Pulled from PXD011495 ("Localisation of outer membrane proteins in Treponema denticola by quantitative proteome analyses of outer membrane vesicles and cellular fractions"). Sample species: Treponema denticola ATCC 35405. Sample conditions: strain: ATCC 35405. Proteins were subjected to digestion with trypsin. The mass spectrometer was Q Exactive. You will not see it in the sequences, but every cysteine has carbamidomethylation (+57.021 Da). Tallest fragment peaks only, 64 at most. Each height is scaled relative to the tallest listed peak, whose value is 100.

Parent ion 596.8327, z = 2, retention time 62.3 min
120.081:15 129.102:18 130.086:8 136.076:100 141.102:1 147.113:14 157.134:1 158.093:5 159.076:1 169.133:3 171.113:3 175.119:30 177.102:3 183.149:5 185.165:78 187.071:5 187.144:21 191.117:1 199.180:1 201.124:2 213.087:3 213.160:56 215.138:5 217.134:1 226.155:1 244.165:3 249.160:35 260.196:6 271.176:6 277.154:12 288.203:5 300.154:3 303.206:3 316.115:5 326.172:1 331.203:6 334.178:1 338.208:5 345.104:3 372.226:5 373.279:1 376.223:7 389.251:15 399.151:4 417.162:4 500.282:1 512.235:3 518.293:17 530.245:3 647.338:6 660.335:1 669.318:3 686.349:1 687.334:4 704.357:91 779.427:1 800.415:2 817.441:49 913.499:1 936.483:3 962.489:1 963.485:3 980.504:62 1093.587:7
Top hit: VLYLGEETLR - 99%
Modifications: none | Chemical formula: C54H89N13O17 | Calculated monoisotopic mass: 1191.6499 Da | Protein: Peptide deformylase (def, Q73M64) | Residues: 3-12 | Taxon: Treponema denticola | Order taken from the database: none
Peak annotations:
120.081 15 none
129.102 18 none
130.086 8 none
136.076 100 immonium Y
141.102 1 none
147.113 14 none
157.134 1 none
158.093 5 y1-NH3
159.076 1 internal-GE-CO
169.133 3 none
171.113 3 internal-LG
175.119 30 y1
177.102 3 none
183.149 5 none
185.165 78 a2
187.071 5 internal-GE
187.144 21 internal-TL-CO
191.117 1 none
199.180 1 none
201.124 2 none
213.087 3 none
213.160 56 b2
215.138 5 internal-TL
217.134 1 none
226.155 1 none
244.165 3 none
249.160 35 internal-LY-CO
260.196 6 none
271.176 6 y2-NH3
277.154 12 internal-LY
288.203 5 y2
300.154 3 internal-LGE
303.206 3 none
316.115 5 internal-GEE
326.172 1 none
331.203 6 none
334.178 1 internal-YLG
338.208 5 none
345.104 3 none
372.226 5 y3-NH3
373.279 1 none
376.223 7 b3
389.251 15 y3
399.151 4 none
417.162 4 internal-GEET
500.282 1 y4-H2O
512.235 3 none
518.293 17 y4
530.245 3 none
647.338 6 y5
660.335 1 none
669.318 3 none
686.349 1 y6-H2O
687.334 4 y6-NH3
704.357 91 y6
779.427 1 none
800.415 2 y7-NH3
817.441 49 y7
913.499 1 none
936.483 3 none
962.489 1 y8-H2O
963.485 3 y8-NH3
980.504 62 y8
1093.587 7 y9